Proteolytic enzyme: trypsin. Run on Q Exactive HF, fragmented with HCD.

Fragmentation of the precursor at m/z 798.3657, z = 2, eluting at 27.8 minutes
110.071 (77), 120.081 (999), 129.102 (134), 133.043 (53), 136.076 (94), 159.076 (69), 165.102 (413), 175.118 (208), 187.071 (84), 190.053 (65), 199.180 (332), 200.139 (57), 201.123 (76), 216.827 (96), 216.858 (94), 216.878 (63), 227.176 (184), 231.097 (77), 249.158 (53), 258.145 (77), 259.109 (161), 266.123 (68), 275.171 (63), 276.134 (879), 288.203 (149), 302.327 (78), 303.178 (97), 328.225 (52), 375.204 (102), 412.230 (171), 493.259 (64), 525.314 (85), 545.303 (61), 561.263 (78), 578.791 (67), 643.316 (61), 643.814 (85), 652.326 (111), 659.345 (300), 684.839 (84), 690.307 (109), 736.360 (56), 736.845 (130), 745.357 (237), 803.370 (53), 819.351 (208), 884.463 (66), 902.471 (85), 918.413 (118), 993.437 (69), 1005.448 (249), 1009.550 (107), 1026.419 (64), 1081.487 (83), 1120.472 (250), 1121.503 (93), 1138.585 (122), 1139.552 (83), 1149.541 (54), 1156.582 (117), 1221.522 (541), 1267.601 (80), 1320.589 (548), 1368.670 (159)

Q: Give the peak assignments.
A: y1+ (175.118) | y2+ (303.178) | y4+ (561.263) | y5+ (690.307) | y6+ (819.351) | y7+ (918.413) | y8+ (1005.448) | y9+ (1120.472) | y10+ (1221.522) | y11+ (1320.589) | b2+ (276.134) | b3+ (375.204) | b2-NH3+ (259.109) | int VT (201.123) | immonium F (120.081)

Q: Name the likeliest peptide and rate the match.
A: FQVTDSVEEEEQR
Certainty: secure